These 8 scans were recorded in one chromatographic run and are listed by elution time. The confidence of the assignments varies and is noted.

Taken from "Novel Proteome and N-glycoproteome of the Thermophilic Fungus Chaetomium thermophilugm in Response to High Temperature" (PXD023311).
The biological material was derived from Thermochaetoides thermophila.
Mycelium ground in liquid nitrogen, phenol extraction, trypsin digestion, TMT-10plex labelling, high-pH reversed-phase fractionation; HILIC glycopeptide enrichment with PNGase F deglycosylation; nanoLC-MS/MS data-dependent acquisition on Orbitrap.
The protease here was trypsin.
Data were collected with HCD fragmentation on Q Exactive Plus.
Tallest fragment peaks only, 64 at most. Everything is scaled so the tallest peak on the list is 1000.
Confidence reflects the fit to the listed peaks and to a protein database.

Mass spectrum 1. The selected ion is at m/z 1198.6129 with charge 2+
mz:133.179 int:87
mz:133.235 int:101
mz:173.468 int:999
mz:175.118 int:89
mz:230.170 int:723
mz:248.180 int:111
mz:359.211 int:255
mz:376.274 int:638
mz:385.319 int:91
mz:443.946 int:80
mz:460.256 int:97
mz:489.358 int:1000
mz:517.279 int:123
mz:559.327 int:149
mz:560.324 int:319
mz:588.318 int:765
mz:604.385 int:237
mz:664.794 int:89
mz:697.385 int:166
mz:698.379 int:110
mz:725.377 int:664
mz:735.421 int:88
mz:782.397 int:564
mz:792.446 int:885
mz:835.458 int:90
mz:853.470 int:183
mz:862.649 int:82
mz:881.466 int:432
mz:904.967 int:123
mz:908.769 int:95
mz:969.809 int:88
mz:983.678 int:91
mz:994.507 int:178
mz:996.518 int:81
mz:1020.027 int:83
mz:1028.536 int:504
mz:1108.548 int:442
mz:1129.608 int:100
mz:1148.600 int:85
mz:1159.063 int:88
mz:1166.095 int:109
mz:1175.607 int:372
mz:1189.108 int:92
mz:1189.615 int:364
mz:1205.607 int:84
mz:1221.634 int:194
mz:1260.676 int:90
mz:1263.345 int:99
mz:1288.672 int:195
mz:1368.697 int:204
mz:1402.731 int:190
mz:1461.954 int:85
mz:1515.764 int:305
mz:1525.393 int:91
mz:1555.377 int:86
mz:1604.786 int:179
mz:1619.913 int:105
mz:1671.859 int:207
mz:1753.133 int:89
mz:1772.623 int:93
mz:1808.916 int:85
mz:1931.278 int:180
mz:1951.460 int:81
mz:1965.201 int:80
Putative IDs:
1. [TMT6plex]-ETGAHGVFFLNSN[Deamidated]GMDIK[TMT6plex] | 99%
Intensity explained: 72% | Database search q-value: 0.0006
Ion assignments: intact tag = 230.17, b1 = 359.21, y1 = 376.27, b2 = 460.26, y2 = 489.36, b3 = 517.28, a4 = 560.32, b4 = 588.32, y3 = 604.39, a5 = 697.39, b5 = 725.38, y4 = 735.42, b6 = 782.40, y5 = 792.45, a7 = 853.47, b7 = 881.47, y14²⁺ = 904.97, y7 = 994.51, b8 = 1028.54, y8 = 1108.55, b9 = 1175.61, parent-H2O²⁺ = 1189.62, y9 = 1221.63, b10 = 1288.67, y10 = 1368.70, b11 = 1402.73, y11 = 1515.76, b13 = 1604.79, y13 = 1671.86, y14 = 1808.92

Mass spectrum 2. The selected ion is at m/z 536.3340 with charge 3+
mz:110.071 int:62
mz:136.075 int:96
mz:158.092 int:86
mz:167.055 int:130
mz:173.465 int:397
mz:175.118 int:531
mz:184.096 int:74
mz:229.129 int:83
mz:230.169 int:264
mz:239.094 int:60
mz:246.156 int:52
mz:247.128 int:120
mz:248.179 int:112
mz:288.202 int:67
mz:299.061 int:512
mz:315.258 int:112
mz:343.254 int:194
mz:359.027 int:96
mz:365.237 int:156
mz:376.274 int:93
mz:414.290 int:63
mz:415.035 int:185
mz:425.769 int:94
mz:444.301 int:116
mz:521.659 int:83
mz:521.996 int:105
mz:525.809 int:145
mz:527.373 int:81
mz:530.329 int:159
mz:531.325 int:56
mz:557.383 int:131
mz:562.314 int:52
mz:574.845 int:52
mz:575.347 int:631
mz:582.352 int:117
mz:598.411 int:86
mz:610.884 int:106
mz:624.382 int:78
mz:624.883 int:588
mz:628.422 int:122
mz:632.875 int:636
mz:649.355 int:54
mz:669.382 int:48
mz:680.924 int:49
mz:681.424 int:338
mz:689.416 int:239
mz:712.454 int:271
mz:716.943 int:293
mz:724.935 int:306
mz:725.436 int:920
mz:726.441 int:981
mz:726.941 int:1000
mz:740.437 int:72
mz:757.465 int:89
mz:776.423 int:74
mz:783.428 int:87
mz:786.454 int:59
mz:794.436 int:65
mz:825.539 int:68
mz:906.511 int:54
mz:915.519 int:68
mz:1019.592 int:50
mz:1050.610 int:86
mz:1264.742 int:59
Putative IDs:
1. [TMT6plex]-LTAELLVH[Carbamidomethyl]RLR | 55%
Ion assignments: Imm-H = 110.07, y1-NH3 = 158.09, y1 = 175.12, intact tag = 230.17, y2 = 288.20, a1 = 315.26, b1 = 343.25, y6²⁺ = 425.77, b2 = 444.30, parent-H2O³⁺ = 530.33, b8²⁺ = 582.35, y10²⁺ = 632.88, b10²⁺ = 716.94, b5 = 757.47, y10 = 1264.74

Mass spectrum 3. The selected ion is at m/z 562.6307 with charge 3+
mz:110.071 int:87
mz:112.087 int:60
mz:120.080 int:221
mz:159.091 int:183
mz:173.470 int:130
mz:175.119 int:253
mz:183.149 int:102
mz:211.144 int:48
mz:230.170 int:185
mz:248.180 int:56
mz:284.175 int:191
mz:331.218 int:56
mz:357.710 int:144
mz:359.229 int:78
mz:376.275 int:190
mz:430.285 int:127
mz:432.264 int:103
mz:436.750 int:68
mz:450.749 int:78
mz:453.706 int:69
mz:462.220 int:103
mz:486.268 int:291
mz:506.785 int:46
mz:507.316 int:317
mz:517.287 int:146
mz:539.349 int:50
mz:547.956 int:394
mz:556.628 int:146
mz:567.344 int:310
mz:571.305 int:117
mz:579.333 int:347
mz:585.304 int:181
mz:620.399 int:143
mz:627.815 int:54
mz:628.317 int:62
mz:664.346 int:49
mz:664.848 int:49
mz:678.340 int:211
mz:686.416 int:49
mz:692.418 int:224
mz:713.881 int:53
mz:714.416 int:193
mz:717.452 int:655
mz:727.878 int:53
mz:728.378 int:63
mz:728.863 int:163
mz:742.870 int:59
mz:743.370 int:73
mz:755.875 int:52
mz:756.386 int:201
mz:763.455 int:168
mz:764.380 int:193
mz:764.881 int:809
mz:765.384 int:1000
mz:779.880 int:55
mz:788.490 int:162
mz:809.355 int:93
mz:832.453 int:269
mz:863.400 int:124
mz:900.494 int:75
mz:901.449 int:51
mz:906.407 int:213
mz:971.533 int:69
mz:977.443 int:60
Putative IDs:
1. [TMT6plex]-TTFLAPGTEWVGR + a sodium ion in place of a proton (+21.982 Da) (site open) | 90%
Ion assignments: Imm-R-NH3 = 112.09, Imm-F = 120.08, Imm-W = 159.09, y1 = 175.12, intact tag = 230.17, b1 = 331.22, b2 = 432.26, y8-NH3²⁺ = 453.71, y8²⁺ = 462.22, y4 = 517.29, parent-H2O³⁺ = 556.63, b3 = 579.33, y11²⁺ = 627.82, y11²⁺ iso1 = 628.32, y12²⁺ = 678.34, b4 = 692.42, b5 = 763.46, y7-NH3 = 809.36, y8-NH3 = 906.41, y9-NH3 = 977.44

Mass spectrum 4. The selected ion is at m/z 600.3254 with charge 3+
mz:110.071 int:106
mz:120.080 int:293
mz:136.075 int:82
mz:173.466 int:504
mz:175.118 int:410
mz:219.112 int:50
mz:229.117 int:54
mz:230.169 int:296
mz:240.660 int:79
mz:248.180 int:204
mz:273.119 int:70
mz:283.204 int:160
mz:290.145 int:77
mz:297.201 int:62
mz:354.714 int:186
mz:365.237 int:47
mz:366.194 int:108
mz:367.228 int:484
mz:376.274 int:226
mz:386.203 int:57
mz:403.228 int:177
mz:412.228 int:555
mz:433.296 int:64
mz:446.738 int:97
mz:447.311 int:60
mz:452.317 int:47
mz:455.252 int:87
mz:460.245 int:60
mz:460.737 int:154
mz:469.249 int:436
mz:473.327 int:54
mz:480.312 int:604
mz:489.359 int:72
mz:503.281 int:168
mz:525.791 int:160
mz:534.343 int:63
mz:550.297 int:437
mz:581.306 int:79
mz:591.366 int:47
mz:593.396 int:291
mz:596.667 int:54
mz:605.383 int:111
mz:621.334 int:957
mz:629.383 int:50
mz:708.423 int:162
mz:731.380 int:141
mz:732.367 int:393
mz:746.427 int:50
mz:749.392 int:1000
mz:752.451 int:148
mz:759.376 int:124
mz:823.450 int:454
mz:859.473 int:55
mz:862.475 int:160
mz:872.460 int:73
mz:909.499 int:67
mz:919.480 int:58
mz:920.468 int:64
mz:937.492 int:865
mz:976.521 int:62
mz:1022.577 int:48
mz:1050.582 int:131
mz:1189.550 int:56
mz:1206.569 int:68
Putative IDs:
1. [TMT6plex]-HLIDN[Deamidated]NIQAFLDR | 99%
Intensity explained: 79% | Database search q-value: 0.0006
Ion assignments: Imm-H = 110.07, Imm-F = 120.08, y1 = 175.12, int. AF = 219.11, int. ID = 229.12, intact tag = 230.17, b2²⁺ = 240.66, y2-NH3 = 273.12, y2 = 290.15, b3²⁺ = 297.20, b4²⁺ = 354.71, y6-H2O²⁺ = 366.19, b1 = 367.23, y3-NH3 = 386.20, y3 = 403.23, b5²⁺ = 412.23, a2 = 452.32, b6-H2O²⁺ = 460.25, b6-NH3²⁺ = 460.74, b6²⁺ = 469.25, b2 = 480.31, b7²⁺ = 525.79, y4 = 550.30, b8-NH3²⁺ = 581.31, b3 = 593.40, y5 = 621.33, b4 = 708.42, y6-H2O = 731.38, y6-NH3 = 732.37, y6 = 749.39, b5 = 823.45, y7 = 862.48, a6 = 909.50, b6-H2O = 919.48, b6-NH3 = 920.47, b6 = 937.49, y8 = 976.52, a7 = 1022.58, b7 = 1050.58, y10-NH3 = 1189.55, y10 = 1206.57

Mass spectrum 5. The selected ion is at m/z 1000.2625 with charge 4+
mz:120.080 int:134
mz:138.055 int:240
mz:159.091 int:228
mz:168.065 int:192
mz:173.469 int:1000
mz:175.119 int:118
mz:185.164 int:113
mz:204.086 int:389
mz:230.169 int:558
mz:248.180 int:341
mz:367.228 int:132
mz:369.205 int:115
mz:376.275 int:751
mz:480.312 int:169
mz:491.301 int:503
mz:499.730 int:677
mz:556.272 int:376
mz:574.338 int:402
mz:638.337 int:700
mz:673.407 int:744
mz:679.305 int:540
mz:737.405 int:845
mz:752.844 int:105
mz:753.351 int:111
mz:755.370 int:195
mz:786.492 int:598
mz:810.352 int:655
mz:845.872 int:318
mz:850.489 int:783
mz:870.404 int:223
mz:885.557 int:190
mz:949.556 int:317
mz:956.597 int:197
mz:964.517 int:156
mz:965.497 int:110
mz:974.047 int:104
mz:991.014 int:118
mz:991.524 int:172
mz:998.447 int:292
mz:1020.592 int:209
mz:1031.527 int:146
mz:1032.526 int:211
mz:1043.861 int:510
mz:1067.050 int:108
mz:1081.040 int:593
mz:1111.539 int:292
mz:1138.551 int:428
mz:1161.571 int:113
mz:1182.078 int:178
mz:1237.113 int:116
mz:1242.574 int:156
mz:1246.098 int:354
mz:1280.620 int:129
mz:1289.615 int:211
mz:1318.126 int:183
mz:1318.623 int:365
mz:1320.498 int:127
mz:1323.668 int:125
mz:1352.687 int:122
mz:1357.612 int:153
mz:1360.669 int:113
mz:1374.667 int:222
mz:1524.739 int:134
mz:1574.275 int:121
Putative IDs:
1. [TMT6plex]-HIC[Carbamidomethyl]DDQLMDFDALK[TMT6plex]DSQSGLGTAAVIVM[Oxidation]DK[TMT6plex] isolated at M+1 | 99%
Intensity explained: 74% | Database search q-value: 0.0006
Ion assignments: Imm-F = 120.08, intact tag = 230.17, b1 = 367.23, y4²⁺ = 369.21, y1 = 376.28, b2 = 480.31, y2 = 491.30, b6²⁺ = 499.73, b7²⁺ = 556.27, y3-CH4SO = 574.34, y3 = 638.34, y4-CH4SO = 673.41, b9²⁺ = 679.31, y4 = 737.41, b10²⁺ = 752.84, b10²⁺ iso1 = 753.35, b4 = 755.37, y5-CH4SO = 786.49, b11²⁺ = 810.35, b12²⁺ = 845.87, y5 = 850.49, b5 = 870.40, y6-CH4SO = 885.56, y6 = 949.56, y7-CH4SO = 956.60, b6 = 998.45, y7 = 1020.59, b14²⁺ = 1081.04, b7 = 1111.54, b15²⁺ = 1138.55, b16²⁺ = 1182.08, b8 = 1242.57, b17²⁺ = 1246.10, b18-H2O²⁺ = 1280.62, b18²⁺ = 1289.62, b19²⁺ = 1318.13, b19²⁺ iso1 = 1318.62, b9 = 1357.61, b20²⁺ = 1374.67, b24²⁺ = 1524.74, b25²⁺ = 1574.28

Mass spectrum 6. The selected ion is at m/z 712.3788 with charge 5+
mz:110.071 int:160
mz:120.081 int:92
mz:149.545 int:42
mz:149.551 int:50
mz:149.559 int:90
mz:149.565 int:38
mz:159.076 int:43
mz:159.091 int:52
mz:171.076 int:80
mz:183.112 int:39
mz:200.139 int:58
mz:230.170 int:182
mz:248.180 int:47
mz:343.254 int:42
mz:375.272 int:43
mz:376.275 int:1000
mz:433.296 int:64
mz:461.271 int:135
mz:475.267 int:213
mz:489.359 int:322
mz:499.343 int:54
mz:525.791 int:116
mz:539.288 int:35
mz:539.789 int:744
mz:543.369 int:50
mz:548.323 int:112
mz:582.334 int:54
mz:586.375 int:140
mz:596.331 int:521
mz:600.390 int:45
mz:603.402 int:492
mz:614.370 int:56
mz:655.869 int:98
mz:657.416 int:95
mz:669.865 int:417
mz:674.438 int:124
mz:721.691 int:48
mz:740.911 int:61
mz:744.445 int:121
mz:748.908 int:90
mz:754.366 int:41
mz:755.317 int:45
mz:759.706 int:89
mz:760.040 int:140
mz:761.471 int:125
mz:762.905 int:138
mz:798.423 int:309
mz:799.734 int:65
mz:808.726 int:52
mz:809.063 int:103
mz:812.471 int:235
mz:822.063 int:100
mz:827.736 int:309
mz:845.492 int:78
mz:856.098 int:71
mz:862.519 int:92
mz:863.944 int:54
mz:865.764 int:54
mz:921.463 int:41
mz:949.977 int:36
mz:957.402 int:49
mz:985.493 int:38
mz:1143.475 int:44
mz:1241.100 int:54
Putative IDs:
1. [TMT6plex]-ITVGPDHELFWAMNGAGHNFGIVTSANIK[TMT6plex] isolated at M+3 | 70%
2. [TMT6plex]-ITVGPDHELFWAMN[Deamidated]GAGHNFGIVTSANIK[TMT6plex] isolated at M+2 | 30%
The extra dalton could be deamidation or an isotope peak.
Ion assignments (top candidate): Imm-H = 110.07, Imm-F = 120.08, int. SA = 159.08, Imm-W = 159.09, intact tag = 230.17, b1 = 343.25, y1 = 376.28, b7²⁺ = 475.27, y2 = 489.36, b8²⁺ = 539.79, b3 = 543.37, y3-NH3 = 586.38, b9²⁺ = 596.33, b4 = 600.39, y3 = 603.40, y4-NH3 = 657.42, b10²⁺ = 669.87, y4 = 674.44, b18³⁺ = 721.69, y5-NH3 = 744.45, b19³⁺ = 759.71, b19³⁺ iso1 = 760.04, y5 = 761.47, b11²⁺ = 762.91, b12²⁺ = 798.42, b20³⁺ = 808.73, b20³⁺ iso1 = 809.06, b6 = 812.47, b21³⁺ = 827.74, y6-NH3 = 845.49, y6 = 862.52, b13²⁺ = 863.94, b21²⁺ = 1241.10

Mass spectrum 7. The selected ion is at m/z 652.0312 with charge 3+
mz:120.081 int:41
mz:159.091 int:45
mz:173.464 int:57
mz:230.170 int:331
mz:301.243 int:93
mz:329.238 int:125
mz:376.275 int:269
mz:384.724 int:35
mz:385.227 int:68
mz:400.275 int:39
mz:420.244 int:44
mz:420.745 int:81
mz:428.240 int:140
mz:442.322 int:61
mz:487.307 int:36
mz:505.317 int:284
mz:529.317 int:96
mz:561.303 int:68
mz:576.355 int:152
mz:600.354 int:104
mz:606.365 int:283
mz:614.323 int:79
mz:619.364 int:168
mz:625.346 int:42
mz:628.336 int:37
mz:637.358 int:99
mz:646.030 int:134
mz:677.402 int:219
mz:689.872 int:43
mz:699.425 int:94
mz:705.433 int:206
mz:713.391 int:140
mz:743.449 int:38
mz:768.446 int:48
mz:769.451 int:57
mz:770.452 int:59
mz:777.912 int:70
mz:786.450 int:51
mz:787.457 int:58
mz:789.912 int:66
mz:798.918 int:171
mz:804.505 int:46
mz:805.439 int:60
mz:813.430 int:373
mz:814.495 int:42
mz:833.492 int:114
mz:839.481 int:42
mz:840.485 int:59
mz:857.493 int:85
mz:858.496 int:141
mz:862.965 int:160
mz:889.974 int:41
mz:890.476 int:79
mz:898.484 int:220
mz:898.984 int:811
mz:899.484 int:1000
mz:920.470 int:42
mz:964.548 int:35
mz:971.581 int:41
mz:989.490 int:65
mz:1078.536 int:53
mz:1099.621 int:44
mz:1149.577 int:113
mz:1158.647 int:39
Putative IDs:
1. [TMT6plex]-VAEAVSALEGVTAEK[TMT6plex] with a sodium ion in place of a proton (+21.982 Da) (unlocalised) | 90%
Ion assignments: intact tag = 230.17, a1 = 301.24, b1 = 329.24, y1 = 376.28, b2 = 400.28, y2-H2O = 487.31, y2 = 505.32, b3 = 529.32, y3 = 576.36, b4 = 600.35, y10²⁺ = 628.34, parent-H2O³⁺ = 646.03, y4 = 677.40, b5 = 699.43, y12²⁺ = 713.39, b6-H2O = 768.45, y13²⁺ = 777.91, b6 = 786.45, y14²⁺ = 813.43, y6 = 833.49, b7-H2O = 839.48, b7 = 857.49

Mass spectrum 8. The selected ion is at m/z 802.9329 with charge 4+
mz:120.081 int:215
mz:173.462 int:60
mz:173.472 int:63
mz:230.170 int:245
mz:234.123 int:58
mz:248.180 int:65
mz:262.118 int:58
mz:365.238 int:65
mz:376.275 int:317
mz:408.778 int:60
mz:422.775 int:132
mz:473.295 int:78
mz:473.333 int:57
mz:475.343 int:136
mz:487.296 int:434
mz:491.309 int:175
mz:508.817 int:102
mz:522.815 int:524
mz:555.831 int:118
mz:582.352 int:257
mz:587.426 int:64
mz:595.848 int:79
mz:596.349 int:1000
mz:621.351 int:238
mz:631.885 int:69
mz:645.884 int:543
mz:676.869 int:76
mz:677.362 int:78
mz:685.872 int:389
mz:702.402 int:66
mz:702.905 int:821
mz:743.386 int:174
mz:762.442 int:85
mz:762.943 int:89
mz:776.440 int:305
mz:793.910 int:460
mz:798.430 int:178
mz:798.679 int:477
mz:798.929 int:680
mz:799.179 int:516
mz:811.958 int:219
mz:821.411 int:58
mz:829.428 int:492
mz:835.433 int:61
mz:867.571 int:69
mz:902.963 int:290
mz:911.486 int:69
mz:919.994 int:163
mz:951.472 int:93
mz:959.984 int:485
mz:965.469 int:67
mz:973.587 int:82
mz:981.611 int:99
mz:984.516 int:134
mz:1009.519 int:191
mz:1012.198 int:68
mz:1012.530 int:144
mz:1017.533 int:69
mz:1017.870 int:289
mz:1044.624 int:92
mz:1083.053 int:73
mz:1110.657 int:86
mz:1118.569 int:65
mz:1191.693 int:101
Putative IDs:
1. [TMT6plex]-K[TMT6plex]WAEAFVNFATDEMENYVK[TMT6plex]AR isolated at M+2 | 85%
Intensity explained: 39% | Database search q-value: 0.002
Ion assignments: Imm-F = 120.08, intact tag = 230.17, b3²⁺ = 422.78, b4²⁺ = 487.30, b5²⁺ = 522.82, b1 = 587.43, b6²⁺ = 596.35, b7²⁺ = 645.88, b8²⁺ = 702.91, b9²⁺ = 776.44, b10²⁺ = 811.96, b12-NH3²⁺ = 911.49, b12²⁺ = 919.99, b4 = 973.59, b13²⁺ = 984.52, b5 = 1044.62, b6 = 1191.69